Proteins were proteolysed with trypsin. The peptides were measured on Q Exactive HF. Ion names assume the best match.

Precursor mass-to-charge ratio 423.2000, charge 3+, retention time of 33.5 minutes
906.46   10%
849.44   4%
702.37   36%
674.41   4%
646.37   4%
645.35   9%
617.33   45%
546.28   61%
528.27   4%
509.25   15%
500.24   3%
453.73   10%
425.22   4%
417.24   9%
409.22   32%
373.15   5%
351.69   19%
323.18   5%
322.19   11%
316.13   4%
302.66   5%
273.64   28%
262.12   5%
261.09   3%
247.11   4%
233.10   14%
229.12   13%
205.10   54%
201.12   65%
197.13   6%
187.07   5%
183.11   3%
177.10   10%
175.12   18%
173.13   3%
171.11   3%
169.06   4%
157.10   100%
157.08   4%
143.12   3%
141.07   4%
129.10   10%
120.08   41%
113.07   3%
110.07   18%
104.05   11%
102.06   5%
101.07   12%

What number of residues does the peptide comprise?
11 residues in total.

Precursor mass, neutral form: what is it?
Computed: 1266.578 Da. Method: (m/z − 1.00728) × 3.

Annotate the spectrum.
- 102.06: imm(E)
- 104.05: imm(M)
- 110.07: imm(H)
- 120.08: imm(F)
- 129.10: int. GV-CO
- 157.10: int. GV
- 169.06: int. EG-H2O
- 175.12: y1
- 187.07: int. EG
- 205.10: a2
- 233.10: b2
- 261.09: int. ME
- 262.12: int. GFG
- 273.64: y4++
- 322.19: y2
- 323.18: y5++
- 351.69: y6++
- 409.22: y3
- 425.22: y7++
- 453.73: y8++
- 509.25: y9-H2O++
- 528.27: y4-H2O
- 546.28: y4
- 645.35: y5
- 702.37: y6
- 849.44: y7
- 906.46: y8

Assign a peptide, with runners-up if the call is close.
{"TMEGFGVHSFR": "99%"}

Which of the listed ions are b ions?
b2.

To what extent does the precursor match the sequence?
The calculated m/z comes out at 423.2011, for an error of -2.7 ppm.